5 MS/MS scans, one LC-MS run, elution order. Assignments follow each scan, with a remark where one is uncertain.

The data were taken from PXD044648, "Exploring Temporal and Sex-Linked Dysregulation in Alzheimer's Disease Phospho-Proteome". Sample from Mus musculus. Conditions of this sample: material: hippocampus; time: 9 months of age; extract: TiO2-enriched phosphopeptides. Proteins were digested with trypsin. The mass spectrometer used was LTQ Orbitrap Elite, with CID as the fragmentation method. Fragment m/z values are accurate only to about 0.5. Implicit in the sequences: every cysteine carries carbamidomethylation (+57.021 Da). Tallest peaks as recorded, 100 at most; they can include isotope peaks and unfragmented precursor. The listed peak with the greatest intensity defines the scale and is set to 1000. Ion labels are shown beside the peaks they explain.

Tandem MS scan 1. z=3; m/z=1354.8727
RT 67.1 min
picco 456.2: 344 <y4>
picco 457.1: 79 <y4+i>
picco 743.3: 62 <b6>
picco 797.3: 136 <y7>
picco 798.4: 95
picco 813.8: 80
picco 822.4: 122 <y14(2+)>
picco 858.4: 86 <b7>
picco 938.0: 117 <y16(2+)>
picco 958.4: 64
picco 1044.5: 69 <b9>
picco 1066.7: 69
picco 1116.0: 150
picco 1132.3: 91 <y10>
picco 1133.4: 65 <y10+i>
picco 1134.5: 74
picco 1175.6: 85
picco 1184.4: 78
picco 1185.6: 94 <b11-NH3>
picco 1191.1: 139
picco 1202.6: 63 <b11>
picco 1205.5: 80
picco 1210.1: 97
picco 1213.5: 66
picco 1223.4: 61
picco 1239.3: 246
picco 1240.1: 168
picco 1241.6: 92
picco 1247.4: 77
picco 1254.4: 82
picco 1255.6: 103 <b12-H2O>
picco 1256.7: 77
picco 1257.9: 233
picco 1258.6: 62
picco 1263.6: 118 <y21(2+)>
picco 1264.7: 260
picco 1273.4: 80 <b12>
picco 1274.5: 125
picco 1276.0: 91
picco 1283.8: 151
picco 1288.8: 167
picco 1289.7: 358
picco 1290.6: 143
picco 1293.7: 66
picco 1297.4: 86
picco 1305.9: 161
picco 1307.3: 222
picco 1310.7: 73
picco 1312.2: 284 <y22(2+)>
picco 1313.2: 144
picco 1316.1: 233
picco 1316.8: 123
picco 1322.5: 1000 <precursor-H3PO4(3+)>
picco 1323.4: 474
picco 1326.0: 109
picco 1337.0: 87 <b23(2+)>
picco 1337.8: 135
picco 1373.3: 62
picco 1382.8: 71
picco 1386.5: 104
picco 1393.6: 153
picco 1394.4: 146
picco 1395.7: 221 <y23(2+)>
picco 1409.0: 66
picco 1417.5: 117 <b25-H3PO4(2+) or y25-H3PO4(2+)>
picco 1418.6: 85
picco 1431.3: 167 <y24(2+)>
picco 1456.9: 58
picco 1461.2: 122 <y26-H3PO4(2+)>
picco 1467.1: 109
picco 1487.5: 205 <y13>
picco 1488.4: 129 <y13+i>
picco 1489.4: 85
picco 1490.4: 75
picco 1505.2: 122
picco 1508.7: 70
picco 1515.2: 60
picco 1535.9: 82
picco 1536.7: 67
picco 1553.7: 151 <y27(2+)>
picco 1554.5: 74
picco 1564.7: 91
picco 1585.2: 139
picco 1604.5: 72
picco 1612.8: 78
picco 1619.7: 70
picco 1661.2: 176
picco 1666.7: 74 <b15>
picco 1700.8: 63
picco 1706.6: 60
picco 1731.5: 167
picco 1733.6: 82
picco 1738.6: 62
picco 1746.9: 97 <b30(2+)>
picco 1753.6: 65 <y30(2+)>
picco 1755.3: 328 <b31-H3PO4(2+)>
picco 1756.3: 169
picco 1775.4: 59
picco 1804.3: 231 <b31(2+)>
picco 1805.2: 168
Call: VVETQWDVSSAAS[Phospho]PES[Phospho]PEECARPEEPAS[Phospho]PEDPPSR
Confidence: 0.95
Other contenders: none close
PTMs: phosphorylation on S13, phosphorylation on S16 and phosphorylation on S28
Explained intensity: 37%

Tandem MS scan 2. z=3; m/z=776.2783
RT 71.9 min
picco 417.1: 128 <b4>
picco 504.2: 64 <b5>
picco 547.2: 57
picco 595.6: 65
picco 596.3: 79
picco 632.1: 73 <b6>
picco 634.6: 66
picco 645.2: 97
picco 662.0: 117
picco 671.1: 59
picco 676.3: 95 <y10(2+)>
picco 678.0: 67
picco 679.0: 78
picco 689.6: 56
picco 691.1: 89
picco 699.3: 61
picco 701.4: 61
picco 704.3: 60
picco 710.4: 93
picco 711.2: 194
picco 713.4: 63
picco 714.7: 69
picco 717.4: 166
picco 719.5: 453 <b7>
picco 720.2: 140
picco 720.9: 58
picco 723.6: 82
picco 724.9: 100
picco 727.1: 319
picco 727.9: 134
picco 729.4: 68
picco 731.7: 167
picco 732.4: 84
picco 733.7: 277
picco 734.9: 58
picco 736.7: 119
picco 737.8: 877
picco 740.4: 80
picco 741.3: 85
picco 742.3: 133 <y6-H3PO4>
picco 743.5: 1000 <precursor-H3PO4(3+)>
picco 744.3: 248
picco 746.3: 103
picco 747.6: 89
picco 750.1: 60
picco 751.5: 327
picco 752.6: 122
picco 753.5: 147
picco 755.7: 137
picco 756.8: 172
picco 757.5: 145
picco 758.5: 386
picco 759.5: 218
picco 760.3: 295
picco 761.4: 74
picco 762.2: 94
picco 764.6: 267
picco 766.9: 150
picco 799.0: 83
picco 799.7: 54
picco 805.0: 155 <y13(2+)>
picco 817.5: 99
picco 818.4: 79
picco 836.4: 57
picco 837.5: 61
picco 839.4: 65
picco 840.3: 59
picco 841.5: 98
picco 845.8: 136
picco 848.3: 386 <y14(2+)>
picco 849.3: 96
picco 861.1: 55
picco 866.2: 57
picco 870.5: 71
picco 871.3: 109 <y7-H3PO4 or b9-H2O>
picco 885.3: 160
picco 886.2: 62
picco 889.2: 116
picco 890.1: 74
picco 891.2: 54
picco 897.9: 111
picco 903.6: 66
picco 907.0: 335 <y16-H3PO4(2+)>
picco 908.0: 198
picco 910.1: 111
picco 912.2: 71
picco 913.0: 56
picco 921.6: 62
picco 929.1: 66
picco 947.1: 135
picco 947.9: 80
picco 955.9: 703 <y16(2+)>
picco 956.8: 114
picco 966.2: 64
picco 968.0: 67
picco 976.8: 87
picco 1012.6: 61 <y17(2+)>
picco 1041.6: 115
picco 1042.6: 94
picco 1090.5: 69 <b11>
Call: GDMISQSGLSNS[Phospho]TES[Phospho]LDS[Phospho]MK
Confidence: 0.40
Other contenders: GDMISQSGLS[Phospho]NSTES[Phospho]LDS[Phospho]MK - 0.10; GDMISQSGLS[Phospho]NS[Phospho]TESLDS[Phospho]MK - 0.10; GDMISQSGLS[Phospho]NS[Phospho]TES[Phospho]LDSMK - 0.10
Same sequence; the site is what is uncertain.

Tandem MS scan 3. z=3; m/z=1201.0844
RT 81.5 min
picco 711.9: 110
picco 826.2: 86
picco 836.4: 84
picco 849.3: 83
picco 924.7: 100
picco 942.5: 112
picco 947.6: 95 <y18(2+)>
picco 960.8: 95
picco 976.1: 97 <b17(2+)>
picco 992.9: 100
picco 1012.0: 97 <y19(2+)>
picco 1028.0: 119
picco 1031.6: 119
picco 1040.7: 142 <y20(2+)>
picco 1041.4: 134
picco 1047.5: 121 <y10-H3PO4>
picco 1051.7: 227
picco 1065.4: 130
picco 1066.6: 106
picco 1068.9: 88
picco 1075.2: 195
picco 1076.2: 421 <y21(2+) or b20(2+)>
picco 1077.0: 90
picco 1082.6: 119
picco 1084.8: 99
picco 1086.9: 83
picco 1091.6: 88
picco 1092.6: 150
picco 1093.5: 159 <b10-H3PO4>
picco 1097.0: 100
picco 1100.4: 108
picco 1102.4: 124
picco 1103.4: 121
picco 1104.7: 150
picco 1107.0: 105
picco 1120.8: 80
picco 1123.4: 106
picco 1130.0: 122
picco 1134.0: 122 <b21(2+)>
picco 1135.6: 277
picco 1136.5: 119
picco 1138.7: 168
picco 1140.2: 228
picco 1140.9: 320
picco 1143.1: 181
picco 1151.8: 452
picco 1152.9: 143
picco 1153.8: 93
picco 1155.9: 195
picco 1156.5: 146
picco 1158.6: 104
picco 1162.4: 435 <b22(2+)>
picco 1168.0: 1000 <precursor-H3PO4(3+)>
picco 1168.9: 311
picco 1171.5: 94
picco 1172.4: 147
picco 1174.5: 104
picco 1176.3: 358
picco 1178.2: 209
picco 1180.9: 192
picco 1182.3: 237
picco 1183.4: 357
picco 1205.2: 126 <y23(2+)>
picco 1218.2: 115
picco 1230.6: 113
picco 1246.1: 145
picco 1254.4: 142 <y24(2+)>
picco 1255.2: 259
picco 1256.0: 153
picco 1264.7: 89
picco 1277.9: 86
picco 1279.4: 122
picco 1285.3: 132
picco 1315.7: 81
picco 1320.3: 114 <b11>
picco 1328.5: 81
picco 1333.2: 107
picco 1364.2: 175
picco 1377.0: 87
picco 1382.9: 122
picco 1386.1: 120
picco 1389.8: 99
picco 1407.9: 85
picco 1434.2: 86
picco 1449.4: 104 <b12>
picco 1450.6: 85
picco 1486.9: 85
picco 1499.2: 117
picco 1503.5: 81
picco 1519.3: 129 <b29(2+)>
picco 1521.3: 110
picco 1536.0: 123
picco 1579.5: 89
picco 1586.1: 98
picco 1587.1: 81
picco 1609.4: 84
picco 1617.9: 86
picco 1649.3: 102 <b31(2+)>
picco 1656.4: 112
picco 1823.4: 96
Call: S[Phospho]DDTSDEDFVEEAGEEDGGSDGMGGDGS[Phospho]EFLQR picked at isotope +2
Confidence: 0.35
Other contenders: SDDTS[Phospho]DEDFVEEAGEEDGGSDGMGGDGS[Phospho]EFLQR picked at isotope +2 - 0.20; S[Phospho]DDTSDEDFVEEAGEEDGGS[Phospho]DGMGGDGSEFLQR picked at isotope +2 - 0.10; SDDT[Phospho]SDEDFVEEAGEEDGGSDGMGGDGS[Phospho]EFLQR picked at isotope +2 - 0.10
Same sequence; the site is what is uncertain.

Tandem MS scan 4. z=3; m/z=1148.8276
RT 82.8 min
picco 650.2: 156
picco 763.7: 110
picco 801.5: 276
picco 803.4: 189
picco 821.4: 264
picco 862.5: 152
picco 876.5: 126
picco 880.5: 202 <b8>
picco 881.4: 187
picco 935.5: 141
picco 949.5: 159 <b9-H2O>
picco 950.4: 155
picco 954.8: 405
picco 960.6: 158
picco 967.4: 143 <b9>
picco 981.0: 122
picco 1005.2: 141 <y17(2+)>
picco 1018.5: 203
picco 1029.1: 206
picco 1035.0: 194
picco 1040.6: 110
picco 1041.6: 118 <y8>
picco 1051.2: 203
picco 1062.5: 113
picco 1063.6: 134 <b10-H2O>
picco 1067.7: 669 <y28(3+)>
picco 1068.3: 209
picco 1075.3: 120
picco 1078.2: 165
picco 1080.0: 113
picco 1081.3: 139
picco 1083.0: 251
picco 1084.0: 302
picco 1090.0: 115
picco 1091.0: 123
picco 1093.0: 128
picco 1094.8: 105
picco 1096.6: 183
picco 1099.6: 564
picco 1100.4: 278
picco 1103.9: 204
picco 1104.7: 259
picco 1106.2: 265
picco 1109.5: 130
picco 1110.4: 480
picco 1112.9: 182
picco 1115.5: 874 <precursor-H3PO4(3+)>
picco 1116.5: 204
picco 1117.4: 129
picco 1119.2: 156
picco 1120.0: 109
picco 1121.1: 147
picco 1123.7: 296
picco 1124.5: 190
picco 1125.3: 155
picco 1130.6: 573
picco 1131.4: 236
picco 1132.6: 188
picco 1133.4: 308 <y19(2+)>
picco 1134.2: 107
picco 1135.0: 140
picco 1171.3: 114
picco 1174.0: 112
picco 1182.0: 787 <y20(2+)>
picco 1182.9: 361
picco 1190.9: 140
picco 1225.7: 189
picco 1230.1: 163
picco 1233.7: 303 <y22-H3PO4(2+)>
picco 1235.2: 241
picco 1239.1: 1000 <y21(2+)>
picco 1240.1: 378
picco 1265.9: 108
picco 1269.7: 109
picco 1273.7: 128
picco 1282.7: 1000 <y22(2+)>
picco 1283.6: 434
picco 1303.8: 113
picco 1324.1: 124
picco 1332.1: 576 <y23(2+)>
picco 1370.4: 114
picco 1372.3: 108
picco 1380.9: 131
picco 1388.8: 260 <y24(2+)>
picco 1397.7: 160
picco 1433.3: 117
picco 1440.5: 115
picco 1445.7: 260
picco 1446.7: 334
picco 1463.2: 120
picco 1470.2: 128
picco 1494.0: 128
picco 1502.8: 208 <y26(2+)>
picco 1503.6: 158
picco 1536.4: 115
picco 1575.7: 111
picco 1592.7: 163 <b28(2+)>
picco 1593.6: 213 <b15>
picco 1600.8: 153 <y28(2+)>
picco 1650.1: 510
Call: ENPVLDIVSNPEQSAVEQGDS[Phospho]NSS[Phospho]FNEHLK picked at isotope +1
Confidence: 0.20
Other contenders: ENPVLDIVSNPEQSAVEQGDS[Phospho]NS[Phospho]SFNEHLK picked at isotope +1 - 0.20; ENPVLDIVSNPEQS[Phospho]AVEQGDSNSS[Phospho]FNEHLK picked at isotope +1 - 0.15; ENPVLDIVSNPEQS[Phospho]AVEQGDSNS[Phospho]SFNEHLK picked at isotope +1 - 0.15
Same sequence; the site is what is uncertain.

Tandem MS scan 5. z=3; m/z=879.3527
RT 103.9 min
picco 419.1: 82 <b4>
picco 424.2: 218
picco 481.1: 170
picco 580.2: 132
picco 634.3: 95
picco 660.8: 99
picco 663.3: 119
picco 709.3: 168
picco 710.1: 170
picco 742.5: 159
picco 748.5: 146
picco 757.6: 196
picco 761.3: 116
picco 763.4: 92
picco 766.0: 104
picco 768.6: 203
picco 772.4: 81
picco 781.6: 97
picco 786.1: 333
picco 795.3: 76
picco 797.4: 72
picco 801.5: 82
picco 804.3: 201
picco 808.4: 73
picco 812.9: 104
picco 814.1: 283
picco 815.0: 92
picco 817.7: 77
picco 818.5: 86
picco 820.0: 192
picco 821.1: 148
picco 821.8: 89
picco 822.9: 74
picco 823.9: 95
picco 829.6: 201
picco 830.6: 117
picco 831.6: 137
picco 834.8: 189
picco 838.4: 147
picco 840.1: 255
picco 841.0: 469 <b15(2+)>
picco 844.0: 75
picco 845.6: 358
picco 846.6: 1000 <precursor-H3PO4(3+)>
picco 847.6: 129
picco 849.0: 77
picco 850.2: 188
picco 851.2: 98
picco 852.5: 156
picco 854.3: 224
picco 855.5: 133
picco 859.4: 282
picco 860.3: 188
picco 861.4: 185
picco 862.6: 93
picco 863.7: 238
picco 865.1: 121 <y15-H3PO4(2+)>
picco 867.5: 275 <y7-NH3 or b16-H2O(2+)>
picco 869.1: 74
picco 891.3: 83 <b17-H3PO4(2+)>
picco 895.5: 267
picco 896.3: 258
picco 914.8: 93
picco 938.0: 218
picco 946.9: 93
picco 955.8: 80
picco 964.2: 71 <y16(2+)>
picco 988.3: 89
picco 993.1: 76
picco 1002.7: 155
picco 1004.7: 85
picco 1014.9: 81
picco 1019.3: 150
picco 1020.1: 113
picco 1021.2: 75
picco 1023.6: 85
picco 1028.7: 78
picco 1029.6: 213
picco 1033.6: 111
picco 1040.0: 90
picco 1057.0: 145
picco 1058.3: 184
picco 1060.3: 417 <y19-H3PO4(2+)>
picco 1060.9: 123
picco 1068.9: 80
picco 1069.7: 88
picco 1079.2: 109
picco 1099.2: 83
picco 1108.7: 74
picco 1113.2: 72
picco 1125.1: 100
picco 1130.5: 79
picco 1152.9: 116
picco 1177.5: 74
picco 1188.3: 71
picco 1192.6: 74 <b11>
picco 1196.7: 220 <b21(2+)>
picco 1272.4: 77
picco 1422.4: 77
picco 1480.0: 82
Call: SSEDSSDTSS[Phospho]EDEEDAKRPQMPK picked at isotope +1
Confidence: 0.20
Other contenders: SSEDSSDTS[Phospho]SEDEEDAKRPQMPK picked at isotope +1 - 0.10
Same sequence; the site is what is uncertain.